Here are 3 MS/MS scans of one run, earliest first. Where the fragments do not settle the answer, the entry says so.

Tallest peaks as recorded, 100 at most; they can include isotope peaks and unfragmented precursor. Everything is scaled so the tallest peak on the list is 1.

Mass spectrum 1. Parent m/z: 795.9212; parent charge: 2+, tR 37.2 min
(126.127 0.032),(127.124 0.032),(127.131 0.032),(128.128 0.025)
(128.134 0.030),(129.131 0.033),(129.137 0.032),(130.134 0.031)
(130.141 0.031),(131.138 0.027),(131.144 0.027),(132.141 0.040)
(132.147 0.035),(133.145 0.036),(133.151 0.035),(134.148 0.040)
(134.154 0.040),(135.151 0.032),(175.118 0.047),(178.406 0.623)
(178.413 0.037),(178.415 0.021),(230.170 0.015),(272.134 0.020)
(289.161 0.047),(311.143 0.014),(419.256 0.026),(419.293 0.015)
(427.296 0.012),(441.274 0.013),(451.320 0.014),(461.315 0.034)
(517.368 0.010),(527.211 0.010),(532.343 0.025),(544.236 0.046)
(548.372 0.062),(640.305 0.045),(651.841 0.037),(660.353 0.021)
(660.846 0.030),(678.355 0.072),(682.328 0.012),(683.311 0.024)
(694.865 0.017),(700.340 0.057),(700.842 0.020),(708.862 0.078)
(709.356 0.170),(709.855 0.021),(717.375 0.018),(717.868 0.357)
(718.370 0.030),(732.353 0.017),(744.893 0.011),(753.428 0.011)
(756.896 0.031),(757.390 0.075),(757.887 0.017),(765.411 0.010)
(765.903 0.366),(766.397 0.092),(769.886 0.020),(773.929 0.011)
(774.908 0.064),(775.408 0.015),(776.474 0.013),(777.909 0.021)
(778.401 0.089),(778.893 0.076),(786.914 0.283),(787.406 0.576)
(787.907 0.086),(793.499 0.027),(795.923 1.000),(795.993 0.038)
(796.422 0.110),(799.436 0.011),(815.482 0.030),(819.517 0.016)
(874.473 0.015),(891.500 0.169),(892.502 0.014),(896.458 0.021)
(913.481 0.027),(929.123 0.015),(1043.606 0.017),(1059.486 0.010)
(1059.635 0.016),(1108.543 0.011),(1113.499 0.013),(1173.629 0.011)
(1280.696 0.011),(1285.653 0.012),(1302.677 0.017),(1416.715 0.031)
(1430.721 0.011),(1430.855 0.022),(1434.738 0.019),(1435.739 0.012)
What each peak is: y(1) +R 175.118, y(2) +N 289.161, y(5) +LFE 678.355, y(8) +PFD[Cation:Na] 1059.486, b(1) +[TMTpro]-R 461.315, b(4) +APF 776.474, b(5) +D[Cation:Na] 913.481, b(7) +LF 1173.629, b(8) +E 1302.677, b(8)++ 651.841, b(9) +N 1416.715, b(9)++ 708.862, y(2)-NH3 272.134, y(9)-NH3 1113.499, b(5)-NH3 896.458, b(8)-NH3 1285.653, precursor-H2O++ 786.914, precursor-NH3++ 787.406, precursor++ 795.923, int D[Cation:Na]LFE 527.211, reporter 126.127, reporter 127.124, reporter 127.131, reporter 128.128, reporter 128.134, reporter 129.131, reporter 129.137, reporter 130.134, reporter 130.141, reporter 131.138, reporter 131.144, reporter 132.141, reporter 132.147, reporter 133.145, reporter 133.151, reporter 134.148, reporter 134.154, reporter 135.151, precursor-NH3++ isotope 787.907, precursor++ isotope 796.422
First choice: [TMTpro]-RAPFDLFENR + a sodium ion in place of a proton (+21.982 Da) (site open) 75%
Precursor neutral mass: 1589.828 Da

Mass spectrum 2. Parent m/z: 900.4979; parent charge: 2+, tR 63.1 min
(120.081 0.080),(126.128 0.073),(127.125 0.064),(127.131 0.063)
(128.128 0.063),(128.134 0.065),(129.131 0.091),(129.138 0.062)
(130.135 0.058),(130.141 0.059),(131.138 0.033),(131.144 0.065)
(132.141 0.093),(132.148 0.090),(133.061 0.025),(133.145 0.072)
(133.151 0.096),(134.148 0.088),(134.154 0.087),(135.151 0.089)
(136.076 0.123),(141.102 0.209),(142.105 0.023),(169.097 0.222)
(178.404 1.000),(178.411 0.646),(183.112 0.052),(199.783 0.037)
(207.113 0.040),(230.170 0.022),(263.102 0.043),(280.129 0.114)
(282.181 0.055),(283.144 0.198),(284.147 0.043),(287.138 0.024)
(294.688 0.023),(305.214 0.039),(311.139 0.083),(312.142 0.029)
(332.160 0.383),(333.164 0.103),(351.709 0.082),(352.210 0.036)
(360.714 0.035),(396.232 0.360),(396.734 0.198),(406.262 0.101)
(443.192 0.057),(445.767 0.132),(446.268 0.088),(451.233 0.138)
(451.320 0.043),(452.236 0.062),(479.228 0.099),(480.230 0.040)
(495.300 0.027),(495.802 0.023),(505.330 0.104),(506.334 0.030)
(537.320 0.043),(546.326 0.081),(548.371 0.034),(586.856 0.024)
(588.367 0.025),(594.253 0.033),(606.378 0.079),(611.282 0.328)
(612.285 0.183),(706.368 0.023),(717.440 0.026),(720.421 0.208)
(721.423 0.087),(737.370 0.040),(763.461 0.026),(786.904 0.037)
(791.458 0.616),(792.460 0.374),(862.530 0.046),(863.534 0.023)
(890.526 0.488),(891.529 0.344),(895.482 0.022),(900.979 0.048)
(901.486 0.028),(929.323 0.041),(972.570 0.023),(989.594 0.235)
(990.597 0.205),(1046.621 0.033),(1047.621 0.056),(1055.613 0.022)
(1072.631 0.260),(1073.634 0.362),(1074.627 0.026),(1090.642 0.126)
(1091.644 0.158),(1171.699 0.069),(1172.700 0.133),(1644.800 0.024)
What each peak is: y(2) +FN 280.129, y(3) +Y 443.192, y(5) +PA 611.282, b(1) +[TMTpro]-T 406.262, b(2) +V 505.330, b(3) +T 606.378, b(4) +N 720.421, b(5) +A 791.458, b(6) +V 890.526, b(7) +V 989.594, b(8) +T 1090.642, y(2)-NH3 263.102, y(5)-NH3 594.253, b(3)-H2O 588.367, b(7)-NH3 972.570, b(8)-H2O 1072.631, b(9)-H2O 1171.699, a(5) 763.461, a(6) 862.530, int PA-CO 141.102, int PA 169.097, int YF-CO 283.144, int YF 311.139, int PAY 332.160, int PAYF 479.228, imm F 120.081, imm Y 136.076, cleaved tag 305.214, reporter 126.128, reporter 127.125, reporter 127.131, reporter 128.128, reporter 128.134, reporter 129.131, reporter 129.138, reporter 130.135, reporter 130.141, reporter 131.138, reporter 131.144, reporter 132.141, reporter 132.148, reporter 133.145, reporter 133.151, reporter 134.148, reporter 134.154, reporter 135.151, int PA-CO isotope 142.105, int YF-CO isotope 284.147, int YF isotope 312.142, int PAY isotope 333.164, int PAYF isotope 480.230, b(2) isotope 506.334, y(5) isotope 612.285, b(4) isotope 721.423, b(5) isotope 792.460, a(6) isotope 863.534, b(6) isotope 891.529, b(7) isotope 990.597, b(8) isotope 1091.644
First choice: [TMTpro]-TVTNAVVTVPAYFN 99%
PTMs: a TMTpro tag on the N-terminus | Mass error: +1.3 ppm | Organism: Homo sapiens | Precursor neutral mass: 1798.981 Da

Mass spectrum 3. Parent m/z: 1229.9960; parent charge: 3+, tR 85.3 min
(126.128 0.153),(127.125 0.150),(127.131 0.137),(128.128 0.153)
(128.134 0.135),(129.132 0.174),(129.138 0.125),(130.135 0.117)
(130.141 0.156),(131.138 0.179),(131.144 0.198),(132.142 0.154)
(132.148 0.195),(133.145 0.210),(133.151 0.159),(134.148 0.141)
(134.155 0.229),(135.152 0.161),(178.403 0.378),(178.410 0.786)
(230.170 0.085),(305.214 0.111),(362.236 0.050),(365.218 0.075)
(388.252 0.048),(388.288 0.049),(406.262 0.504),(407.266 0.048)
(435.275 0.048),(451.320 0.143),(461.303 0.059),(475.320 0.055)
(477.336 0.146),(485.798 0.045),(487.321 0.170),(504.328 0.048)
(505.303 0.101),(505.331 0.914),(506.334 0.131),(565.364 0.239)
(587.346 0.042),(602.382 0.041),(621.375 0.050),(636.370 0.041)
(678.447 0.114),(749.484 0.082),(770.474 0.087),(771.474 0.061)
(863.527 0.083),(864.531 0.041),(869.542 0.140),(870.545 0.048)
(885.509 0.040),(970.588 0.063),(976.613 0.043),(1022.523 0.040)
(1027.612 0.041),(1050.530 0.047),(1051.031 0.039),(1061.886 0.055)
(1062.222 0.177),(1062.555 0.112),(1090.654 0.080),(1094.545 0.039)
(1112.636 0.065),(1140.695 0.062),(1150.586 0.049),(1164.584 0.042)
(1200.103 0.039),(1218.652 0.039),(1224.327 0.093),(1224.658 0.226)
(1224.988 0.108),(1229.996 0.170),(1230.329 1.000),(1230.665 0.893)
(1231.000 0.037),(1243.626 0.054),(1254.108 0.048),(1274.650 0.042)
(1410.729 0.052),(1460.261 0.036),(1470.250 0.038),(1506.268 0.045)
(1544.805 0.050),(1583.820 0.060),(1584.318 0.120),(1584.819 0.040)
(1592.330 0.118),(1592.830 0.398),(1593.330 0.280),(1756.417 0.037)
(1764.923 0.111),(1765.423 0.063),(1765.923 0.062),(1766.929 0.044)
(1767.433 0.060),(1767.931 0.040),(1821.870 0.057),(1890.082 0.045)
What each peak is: y(1) +K[TMTpro] 451.320, y(2) +N 565.364, y(3) +I 678.447, y(4) +A 749.484, y(5) +N 863.527, y(6) +L 976.613, y(7) +N 1090.654, y(17)++ 1050.530, y(19)++ +LS 1150.586, y(21)++ +TF 1274.650, y(28)++ 1592.330, y(28)+++ 1061.886, b(1) +[TMTpro]-T 406.262, b(2) +V 505.331, b(3) +P 602.382, b(5) +PA 770.474, b(6) +V 869.542, b(7) +T 970.588, b(8) +G 1027.612, b(9) +I 1140.695, y(28)-NH3++ 1583.820, b(2)-H2O 487.321, a(2) 477.336, precursor-NH3+++ 1224.327, precursor+++ 1229.996, int VPPA 365.218, cleaved tag 305.214, reporter 126.128, reporter 127.125, reporter 127.131, reporter 128.128, reporter 128.134, reporter 129.132, reporter 129.138, reporter 130.135, reporter 130.141, reporter 131.138, reporter 131.144, reporter 132.142, reporter 132.148, reporter 133.145, reporter 133.151, reporter 134.148, reporter 134.155, reporter 135.152, b(1) isotope 407.266, b(2) isotope 506.334, b(5) isotope 771.474, y(5) isotope 864.531, b(6) isotope 870.545, y(17)++ isotope 1051.031, y(28)+++ isotope 1062.222, y(28)+++ 2nd isotope 1062.555, precursor-NH3+++ isotope 1224.658, precursor-NH3+++ 2nd isotope 1224.988, y(28)-NH3++ isotope 1584.318, y(28)-NH3++ 2nd isotope 1584.819, y(28)++ isotope 1592.830, y(28)++ 2nd isotope 1593.330
First choice: [TMTpro]-TVPPAVTGITFLSGGQSEEEASINLNAINK[TMTpro] plus a sodium ion in place of a proton (+21.982 Da), site not determined 90%
Organism: Homo sapiens | Precursor neutral mass: 3686.966 Da

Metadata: The sample was taken from Homo sapiens. The digestion used trypsin. Measured on Orbitrap Fusion Lumos (HCD).